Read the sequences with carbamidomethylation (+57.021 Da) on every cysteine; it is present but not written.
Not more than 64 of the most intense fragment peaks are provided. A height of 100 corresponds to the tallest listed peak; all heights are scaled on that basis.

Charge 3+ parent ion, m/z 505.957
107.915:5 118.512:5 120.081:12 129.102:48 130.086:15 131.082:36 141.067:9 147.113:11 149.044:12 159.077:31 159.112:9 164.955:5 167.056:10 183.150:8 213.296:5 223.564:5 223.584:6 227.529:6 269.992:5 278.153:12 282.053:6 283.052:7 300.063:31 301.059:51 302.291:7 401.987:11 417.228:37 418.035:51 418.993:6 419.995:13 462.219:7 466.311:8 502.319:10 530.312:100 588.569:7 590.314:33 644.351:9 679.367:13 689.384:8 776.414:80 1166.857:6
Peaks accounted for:
- y1 +K, 147.113
- y4 +EGE, 462.219
- y5 +K, 590.314
- y6 +V, 689.384
- y7 +S, 776.414
- b3 +RIM[Oxidation], 417.228
- b4 +L, 530.312
- y1-H2O, 129.102
- y1-NH3, 130.086
- b4-CH4SO, 466.311
- a4, 502.319
Matches:
- RIM[Oxidation]LPISVKEGEK - 99%
PTMs: oxidation on M3 | Elemental formula: C66H118N18O20S | Calculated mass: 1514.8490 Da | Backbone bonds with an ion: 7 of 12 | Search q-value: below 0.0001 | Protein: Heat-shock protein Hsp21 (hsp21, A0A060HNM8) | Residues: 89-101 | Protein's organism: Nitrososphaera viennensis | Observed mass: 1514.849 Da | Order not fixed by the main ion series: R1-M3, P5-I6, E10-E12

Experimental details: Sampled organism(s): Nitrososphaera viennensis EN76. Protease used: trypsin. The instrument used was Q Exactive Plus. Fragment peaks have been charge-reduced to 1+ wherever their charge could be determined.